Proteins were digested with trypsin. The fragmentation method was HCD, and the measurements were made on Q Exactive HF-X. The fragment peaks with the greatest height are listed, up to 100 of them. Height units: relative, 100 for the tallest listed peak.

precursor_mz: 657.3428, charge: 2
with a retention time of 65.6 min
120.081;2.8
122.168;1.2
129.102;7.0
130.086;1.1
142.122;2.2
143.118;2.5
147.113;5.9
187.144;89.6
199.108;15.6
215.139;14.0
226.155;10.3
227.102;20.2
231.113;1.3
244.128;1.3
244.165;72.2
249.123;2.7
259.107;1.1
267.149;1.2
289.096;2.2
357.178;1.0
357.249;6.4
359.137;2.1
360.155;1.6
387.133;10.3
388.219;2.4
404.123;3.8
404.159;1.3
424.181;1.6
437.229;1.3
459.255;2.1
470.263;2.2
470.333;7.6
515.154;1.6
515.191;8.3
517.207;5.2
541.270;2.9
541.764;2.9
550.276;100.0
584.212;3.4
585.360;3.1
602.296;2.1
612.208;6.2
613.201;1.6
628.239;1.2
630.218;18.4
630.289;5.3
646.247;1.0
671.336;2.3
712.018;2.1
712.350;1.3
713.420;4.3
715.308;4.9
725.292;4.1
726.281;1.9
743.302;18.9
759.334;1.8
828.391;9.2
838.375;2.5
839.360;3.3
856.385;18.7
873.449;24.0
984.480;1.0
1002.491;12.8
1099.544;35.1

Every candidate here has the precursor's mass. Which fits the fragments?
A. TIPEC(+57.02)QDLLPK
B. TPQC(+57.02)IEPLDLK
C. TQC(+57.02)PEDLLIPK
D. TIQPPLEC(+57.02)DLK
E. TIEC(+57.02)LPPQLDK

Select A (TIPEC(+57.02)QDLLPK). b and y ions that find a matching peak: 12 for A, 3 for B, 4 for C, 4 for D and 4 for E.

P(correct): 0.99
Ions assigned: 147.113 [y1+], 244.165 [y2+], 357.249 [y3+], 470.333 [y4+], 585.360 [y5+], 713.420 [y6+], 873.449 [y7+], 437.229 [y7++], 1002.491 [y8+], 1099.544 [y9+], 550.276 [y9++], 215.139 [b2+], 129.102 [y1-H2O+], 130.086 [y1-NH3+], 226.155 [y2-H2O+], 984.480 [y8-H2O+], 541.270 [y9-H2O++], 541.764 [y9-NH3++], 187.144 [a2+], 199.108 [int. PE-CO], 227.102 [int. PE], 289.096 [int. C(+57.02)Q], 357.178 [int. QDL], 387.133 [int. PEC(+57.02)], 404.123 [int. C(+57.02)QD], 470.263 [int. QDLL], 515.191 [int. PEC(+57.02)Q], 517.207 [int. C(+57.02)QDL], 630.218 [int. PEC(+57.02)QD], 743.302 [int. PEC(+57.02)QDL]